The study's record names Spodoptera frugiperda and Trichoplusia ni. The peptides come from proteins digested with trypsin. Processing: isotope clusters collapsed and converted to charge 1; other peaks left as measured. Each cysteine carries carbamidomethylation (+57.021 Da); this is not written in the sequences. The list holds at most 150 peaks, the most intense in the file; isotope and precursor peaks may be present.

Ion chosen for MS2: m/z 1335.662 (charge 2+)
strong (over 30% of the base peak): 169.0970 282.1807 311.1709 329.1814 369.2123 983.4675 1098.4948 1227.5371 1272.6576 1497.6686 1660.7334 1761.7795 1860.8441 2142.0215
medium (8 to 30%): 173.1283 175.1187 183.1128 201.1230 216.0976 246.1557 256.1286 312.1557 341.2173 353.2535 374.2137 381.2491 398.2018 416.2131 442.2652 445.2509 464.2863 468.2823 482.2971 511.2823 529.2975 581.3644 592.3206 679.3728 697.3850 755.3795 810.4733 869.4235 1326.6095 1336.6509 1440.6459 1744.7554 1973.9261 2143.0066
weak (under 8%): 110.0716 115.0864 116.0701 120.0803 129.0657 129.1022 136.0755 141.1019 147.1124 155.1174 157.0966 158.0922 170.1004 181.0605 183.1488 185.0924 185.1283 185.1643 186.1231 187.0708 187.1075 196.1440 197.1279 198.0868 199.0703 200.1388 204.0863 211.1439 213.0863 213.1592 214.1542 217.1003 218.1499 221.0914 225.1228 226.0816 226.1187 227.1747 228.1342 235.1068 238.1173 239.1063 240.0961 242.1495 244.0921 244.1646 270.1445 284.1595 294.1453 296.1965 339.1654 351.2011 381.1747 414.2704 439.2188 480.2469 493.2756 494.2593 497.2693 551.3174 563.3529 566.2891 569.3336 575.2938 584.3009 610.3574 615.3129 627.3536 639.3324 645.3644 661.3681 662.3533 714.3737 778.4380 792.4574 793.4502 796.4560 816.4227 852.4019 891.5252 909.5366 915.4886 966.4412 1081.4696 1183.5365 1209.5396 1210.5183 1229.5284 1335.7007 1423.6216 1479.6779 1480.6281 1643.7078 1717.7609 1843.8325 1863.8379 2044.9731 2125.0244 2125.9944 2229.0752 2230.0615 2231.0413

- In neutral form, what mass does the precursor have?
  2669.309 Da, which is the difference m/z − 1.00728 multiplied by 2.

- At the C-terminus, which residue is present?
  R = arginine.

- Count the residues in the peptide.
  Residue count: 24.

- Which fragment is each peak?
  120.0803 imm. F, 136.0755 imm. Y, 141.1019 internal-PA-CO, 157.0966 internal-SP-CO, 158.0922 y1-NH3, 169.0970 internal-PA, 170.1004 internal-PA iso1, 173.1283 a2, 175.1187 y1, 183.1128 b2-H2O, 185.0924 internal-SP, 185.1283 internal-AL, 185.1643 internal-LV-CO, 198.0868 internal-SQ-H2O, 201.1230 b2, 213.1592 internal-LV, 214.1542 internal-QI-CO, 216.0976 internal-SQ, 217.1003 internal-SQ iso1, 221.0914 internal-YG, 238.1173 internal-SPA-H2O, 242.1495 internal-QI, 246.1557 y2, 256.1286 internal-SPA, 282.1807 internal-PAL, 311.1709 b3-H2O, 312.1557 b3-NH3, 329.1814 b3, 369.2123 internal-ISPA, 374.2137 y3, 381.2491 internal-PALV, 414.2704 a4, 416.2131 internal-SQIS, 442.2652 b4, 445.2509 y4, 482.2971 internal-PALVT, 511.2823 b5-H2O, 529.2975 b5, 575.2938 y5-NH3, 592.3206 y5, 645.3644 internal-PALVTY, 679.3728 b7-H2O, 697.3850 b7, 755.3795 y6, 792.4574 b8-H2O, 793.4502 b8-NH3, 810.4733 b8, 852.4019 y7-NH3, 869.4235 y7, 891.5252 b9-H2O, 909.5366 b9, 966.4412 y8-NH3, 983.4675 y8, 1081.4696 y9-NH3, 1098.4948 y9, 1210.5183 y10-NH3, 1227.5371 y10, 1326.6095 y11, 1423.6216 y12-NH3, 1440.6459 y12, 1497.6686 y13, 1643.7078 y14-NH3, 1660.7334 y14, 1744.7554 y15-NH3, 1761.7795 y15, 1843.8325 y16-NH3, 1860.8441 y16, 1973.9261 y17, 2044.9731 y18, 2142.0215 y19

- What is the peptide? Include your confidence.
  LSQISPALVTYGNVEDNNYFAQAR [99%]